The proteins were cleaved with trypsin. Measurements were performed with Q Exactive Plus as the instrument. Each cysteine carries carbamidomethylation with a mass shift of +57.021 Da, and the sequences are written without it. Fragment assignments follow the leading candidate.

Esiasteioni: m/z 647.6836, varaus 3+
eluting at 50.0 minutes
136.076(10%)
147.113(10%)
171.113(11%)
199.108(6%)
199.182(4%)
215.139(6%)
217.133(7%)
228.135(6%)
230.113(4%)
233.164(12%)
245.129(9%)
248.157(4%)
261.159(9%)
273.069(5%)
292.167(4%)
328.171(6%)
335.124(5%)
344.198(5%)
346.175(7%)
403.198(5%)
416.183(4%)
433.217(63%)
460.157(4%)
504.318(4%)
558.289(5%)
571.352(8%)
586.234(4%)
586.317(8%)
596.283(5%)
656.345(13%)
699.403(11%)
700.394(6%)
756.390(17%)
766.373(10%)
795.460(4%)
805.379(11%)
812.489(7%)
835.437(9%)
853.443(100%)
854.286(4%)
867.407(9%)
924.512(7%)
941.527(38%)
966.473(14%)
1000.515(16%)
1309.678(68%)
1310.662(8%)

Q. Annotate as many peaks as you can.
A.
ion	m/z
y1+	147.11
y4+	558.29
y5++	328.17
y6+	756.39
y7+	853.44
y8+	1000.52
b5+	586.32
b6+	699.40
b7+	812.49
b8+	941.53
y2-H2O+	292.17
y7-H2O+	835.44
b7-NH3+	795.46
b8-NH3+	924.51
internal-PT-CO	171.11
internal-PT	199.11
internal-FP-CO	217.13
internal-LN	228.14
internal-FP	245.13
internal-FPT	346.18
immonium Y	136.08

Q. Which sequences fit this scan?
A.
#1 TKLNELLEFPTPFTYK, probability 98%

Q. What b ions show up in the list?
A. b5, b6, b7 and b8.

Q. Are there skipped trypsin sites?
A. The missed-cleavage count is 1, with no cut after K2.

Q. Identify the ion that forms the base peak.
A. For m/z 853.443, the assignment is y7+: the last 7 residues (PTPFTYK), charge 1+.